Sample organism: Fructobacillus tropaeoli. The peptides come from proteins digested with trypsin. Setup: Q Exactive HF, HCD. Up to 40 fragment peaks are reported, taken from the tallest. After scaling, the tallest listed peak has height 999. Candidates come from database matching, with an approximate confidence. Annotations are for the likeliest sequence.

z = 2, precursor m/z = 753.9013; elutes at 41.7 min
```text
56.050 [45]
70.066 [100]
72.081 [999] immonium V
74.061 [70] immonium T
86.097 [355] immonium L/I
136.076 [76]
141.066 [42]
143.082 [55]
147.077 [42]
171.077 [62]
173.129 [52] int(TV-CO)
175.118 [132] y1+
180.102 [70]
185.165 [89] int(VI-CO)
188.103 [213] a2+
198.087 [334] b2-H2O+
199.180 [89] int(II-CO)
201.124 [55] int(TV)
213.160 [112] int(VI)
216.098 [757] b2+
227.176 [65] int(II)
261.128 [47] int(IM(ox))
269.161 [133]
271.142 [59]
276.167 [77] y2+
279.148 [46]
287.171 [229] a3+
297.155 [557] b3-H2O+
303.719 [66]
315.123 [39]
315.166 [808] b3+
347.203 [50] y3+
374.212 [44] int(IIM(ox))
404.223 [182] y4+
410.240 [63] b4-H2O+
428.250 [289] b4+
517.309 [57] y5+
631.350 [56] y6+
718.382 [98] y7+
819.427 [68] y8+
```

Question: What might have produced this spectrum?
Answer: NTVIIM(ox)TSNLGATR
Est. probability: 99%

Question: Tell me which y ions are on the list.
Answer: y1, y2, y3, y4, y5, y6, y7 and y8.

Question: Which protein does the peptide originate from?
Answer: ATP-binding subunit ClpA (ClpA) (FTRO_0050940, A0A3F3H046), residues 658 to 671.